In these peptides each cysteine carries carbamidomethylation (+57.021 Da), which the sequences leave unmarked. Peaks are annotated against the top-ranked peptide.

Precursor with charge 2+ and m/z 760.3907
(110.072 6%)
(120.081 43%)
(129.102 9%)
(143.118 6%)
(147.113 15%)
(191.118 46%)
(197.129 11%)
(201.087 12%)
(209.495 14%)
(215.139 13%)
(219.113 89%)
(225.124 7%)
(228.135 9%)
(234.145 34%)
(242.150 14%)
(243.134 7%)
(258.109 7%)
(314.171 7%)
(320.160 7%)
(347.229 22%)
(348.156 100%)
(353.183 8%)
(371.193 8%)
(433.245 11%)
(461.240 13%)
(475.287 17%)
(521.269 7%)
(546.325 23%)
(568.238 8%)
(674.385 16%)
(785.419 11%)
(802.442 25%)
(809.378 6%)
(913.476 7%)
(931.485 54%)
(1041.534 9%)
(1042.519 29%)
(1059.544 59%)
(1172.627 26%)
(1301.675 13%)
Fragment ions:
- 147.113: y1+ +K
- 234.145: y2+ +S
- 347.229: y3+ +L
- 475.287: y4+ +Q
- 546.325: y5+ +A
- 674.385: y6+ +Q
- 802.442: y7+ +Q
- 931.485: y8+ +E
- 1059.544: y9+ +Q
- 1172.627: y10+ +I
- 1301.675: y11+ +E
- 219.113: b2+ +FA
- 348.156: b3+ +E
- 461.240: b4+ +I
- 129.102: y1-H2O+
- 785.419: y7-NH3+
- 913.476: y8-H2O+
- 1041.534: y9-H2O+
- 1042.519: y9-NH3+
- 521.269: y9-H2O++
- 191.118: a2+
- 320.160: a3+
- 433.245: a4+
- 201.087: internal AE
- 215.139: internal EI-CO
- 225.124: internal EI-H2O
- 242.150: internal IQ
- 243.134: internal EI
- 258.109: internal QE
- 314.171: internal AEI
- 353.183: internal EIQ-H2O
- 371.193: internal EIQ
- 120.081: imm. F
Proposed sequence: FAEIQEQQAQLSK
How sure: confident
PTMs: none | Formula: C66H106N18O23 | Monoisotopic mass: 1518.7678 Da | Share of listed intensity explained: 93% | Order taken from the database: F1-A2

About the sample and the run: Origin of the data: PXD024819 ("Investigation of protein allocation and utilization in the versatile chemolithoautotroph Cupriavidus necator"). The sample was prepared from Cupriavidus necator H16. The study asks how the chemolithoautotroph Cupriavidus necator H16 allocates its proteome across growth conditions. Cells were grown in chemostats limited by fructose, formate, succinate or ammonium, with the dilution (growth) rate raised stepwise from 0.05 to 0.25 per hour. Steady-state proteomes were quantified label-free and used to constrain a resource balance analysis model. Sample conditions: strain: H16 (DSM 428); genome: GCA_000009285.2; material: whole cells; setting: chemostat steady state; medium: minimal medium, ammonium limitation (fructose carbon source); dilution rate: 0.20 per hour. Protein cleavage by trypsin. Mass spectrometer Q Exactive HF, fragmentation HCD.